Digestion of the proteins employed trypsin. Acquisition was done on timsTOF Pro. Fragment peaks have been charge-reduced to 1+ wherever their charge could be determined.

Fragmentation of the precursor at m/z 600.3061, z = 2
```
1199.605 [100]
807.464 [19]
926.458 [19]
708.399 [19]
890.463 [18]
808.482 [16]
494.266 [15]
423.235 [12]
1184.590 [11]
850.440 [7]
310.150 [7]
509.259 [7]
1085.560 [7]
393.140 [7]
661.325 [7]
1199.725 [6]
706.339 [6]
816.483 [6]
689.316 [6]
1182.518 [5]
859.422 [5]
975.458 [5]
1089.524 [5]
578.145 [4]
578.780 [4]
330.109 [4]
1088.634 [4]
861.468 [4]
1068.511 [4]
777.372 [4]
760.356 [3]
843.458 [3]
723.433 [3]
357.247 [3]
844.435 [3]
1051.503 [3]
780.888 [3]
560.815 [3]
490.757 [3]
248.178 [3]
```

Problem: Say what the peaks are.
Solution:
310.150 y3 +PGH
423.235 y4 +L
494.266 y5 +A
708.399 y6 +K(+86.04)
807.464 y7 +V
1085.560 y9 +DY
393.140 b3 +NDY
706.339 b5 +VK(+86.04)
777.372 b6 +A
890.463 b7 +L
689.316 b5-NH3
760.356 b6-NH3
1199.605 precursor

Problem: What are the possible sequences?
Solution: NDYVK(+86.04)ALPGH
Match confidence: 90%

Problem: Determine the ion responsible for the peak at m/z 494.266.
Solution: The ion y5 gives the peak at m/z 494.266; it corresponds to the last 5 residues (ALPGH), charge 1+.

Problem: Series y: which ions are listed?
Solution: y3, y4, y5, y6, y7 and y9.

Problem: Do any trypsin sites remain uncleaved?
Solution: The peptide contains none.